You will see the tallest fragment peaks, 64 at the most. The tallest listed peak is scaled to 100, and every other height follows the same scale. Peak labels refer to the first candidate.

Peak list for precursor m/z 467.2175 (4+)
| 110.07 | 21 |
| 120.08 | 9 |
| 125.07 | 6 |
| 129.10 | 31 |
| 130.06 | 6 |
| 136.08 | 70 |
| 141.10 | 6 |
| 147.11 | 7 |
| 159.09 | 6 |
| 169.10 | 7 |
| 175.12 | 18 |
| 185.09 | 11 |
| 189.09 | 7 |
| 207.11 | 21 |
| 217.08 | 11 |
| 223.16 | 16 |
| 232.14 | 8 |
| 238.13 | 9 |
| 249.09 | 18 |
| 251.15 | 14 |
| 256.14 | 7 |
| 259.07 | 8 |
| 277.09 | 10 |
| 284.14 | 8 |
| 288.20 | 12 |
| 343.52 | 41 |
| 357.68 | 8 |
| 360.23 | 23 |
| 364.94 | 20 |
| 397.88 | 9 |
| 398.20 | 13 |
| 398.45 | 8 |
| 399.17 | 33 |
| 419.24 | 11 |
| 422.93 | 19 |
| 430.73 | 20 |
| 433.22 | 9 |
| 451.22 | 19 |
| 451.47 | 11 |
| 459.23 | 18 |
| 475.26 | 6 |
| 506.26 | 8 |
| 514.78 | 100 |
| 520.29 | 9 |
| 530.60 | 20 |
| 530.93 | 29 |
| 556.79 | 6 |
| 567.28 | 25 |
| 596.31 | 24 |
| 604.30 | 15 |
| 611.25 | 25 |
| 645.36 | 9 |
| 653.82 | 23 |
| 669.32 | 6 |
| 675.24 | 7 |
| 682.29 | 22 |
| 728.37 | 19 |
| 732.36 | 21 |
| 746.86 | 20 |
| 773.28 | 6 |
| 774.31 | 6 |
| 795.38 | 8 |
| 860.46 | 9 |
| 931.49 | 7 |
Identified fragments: 136.08 imm Y, 141.10 internal PA-CO, 159.09 y4^3, 169.10 internal PA, 175.12 y1, 232.14 y2, 238.13 y4^2, 249.09 a2, 256.14 internal PW-CO, 259.07 b2-H2O, 277.09 b2, 284.14 internal PW, 343.52 y9^3, 357.68 y6-H2O^2, 360.23 y3, 397.88 y10^3, 399.17 internal PWD, 430.73 y7^2, 451.22 precursor-CH4SO^4, 451.47 precursor-CH4SO^4 iso1, 475.26 y4, 506.26 y9-NH3^2, 514.78 y9^2, 530.60 y13^3, 530.93 y13^3 iso1, 596.31 y10^2, 604.30 y5, 611.25 b5-CH4SO, 653.82 y11^2, 669.32 internal PAKQED, 675.24 b5, 732.36 y6, 746.86 y12^2, 774.31 b6-CH4SO, 795.38 y13^2, 860.46 y7, 931.49 y8
ID: M(+15.99)EPWDYPAKQEDKGR [99%]
Formula: C81H120N22O27S
Error: -0.3 ppm
Matched intensity: 65%
Bonds covered: 13 of 14
Protein's organism: Homo sapiens

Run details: The biological material was derived from Homo sapiens. Proteolytic enzyme: trypsin. The fragmentation method was HCD.